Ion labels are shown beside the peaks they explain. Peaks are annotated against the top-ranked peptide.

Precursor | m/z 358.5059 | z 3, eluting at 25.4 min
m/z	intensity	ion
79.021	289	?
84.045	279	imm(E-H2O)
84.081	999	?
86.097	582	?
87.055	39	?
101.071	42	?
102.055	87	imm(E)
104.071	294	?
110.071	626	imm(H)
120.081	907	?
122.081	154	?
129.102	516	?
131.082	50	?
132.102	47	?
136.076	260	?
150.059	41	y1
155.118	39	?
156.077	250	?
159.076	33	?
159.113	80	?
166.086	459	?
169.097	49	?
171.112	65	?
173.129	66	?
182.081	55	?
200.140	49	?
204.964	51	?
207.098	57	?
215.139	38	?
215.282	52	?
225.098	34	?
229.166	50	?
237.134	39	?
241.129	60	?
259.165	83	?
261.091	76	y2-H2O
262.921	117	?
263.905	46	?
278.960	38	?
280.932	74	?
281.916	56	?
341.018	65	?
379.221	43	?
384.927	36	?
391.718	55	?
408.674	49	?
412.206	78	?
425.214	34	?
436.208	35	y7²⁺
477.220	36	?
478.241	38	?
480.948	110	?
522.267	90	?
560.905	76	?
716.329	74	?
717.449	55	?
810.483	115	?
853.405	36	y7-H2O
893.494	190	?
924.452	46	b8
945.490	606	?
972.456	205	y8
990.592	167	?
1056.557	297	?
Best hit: TTRTPTHEM
Est. probability: 90%
Calculated monoisotopic mass: 1072.4971 Da
Precursor mass error: -1.2 ppm
Intensity explained: 15%
Bonds covered: 3 of 8
Protein's organism: Homo sapiens
Observed mass: 1072.496 Da
Residues the ladder does not order: R3-E8

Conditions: The study covers Homo sapiens and Human immunodeficiency virus 1. Experimental condition: strain: CD4.221-C*12:02; material: B lymphoblastoid cells; treatment: HIV-1 NL4-3 PolV472A infection; genotype: virus Pol V472A mutant; time: 3 days post infection; extract: HLA class I peptides (W6/32 immunoprecipitation); fraction: odd fraction pool. Prep note: protease digestion skipped. Spectrometer: Q Exactive HF.